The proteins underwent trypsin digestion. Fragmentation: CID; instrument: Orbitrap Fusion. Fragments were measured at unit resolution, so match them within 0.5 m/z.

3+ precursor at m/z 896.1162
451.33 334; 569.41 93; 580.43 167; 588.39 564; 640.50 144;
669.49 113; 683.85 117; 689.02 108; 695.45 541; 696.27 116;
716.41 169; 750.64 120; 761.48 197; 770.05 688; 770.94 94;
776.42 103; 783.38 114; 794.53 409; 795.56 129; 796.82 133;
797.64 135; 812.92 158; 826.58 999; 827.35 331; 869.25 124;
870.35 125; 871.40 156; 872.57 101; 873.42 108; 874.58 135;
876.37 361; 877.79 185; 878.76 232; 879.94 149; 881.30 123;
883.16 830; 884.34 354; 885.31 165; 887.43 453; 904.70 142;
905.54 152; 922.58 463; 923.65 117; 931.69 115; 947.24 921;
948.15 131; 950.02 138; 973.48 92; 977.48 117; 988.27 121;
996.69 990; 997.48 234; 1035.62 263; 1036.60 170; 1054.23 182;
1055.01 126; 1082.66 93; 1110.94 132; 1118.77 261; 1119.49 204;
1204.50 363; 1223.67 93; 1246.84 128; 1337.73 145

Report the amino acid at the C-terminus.
K, lysine.

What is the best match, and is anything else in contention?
{"(+304.21)-NHDEMSFNSGDIIQVDEK(+304.21)": "99%"}

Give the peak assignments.
451.33 -> y1 | 580.43 -> y2 | 695.45 -> y3 | 794.53 -> y4 | 922.58 -> y5 | 1035.62 -> y6 | 878.76 -> y13^2+ | 640.50 -> b8^2+ | 683.85 -> b9^2+ | 770.05 -> b11^2+ | 826.58 -> b12^2+ | 883.16 -> b13^2+ | 947.24 -> b14^2+ | 996.69 -> b15^2+ | 1054.23 -> b16^2+ | 1118.77 -> b17^2+ | 905.54 -> y5-NH3 | 783.38 -> b4-NH3 | 696.27 -> y3 iso1 | 795.56 -> y4 iso1 | 923.65 -> y5 iso1 | 1036.60 -> y6 iso1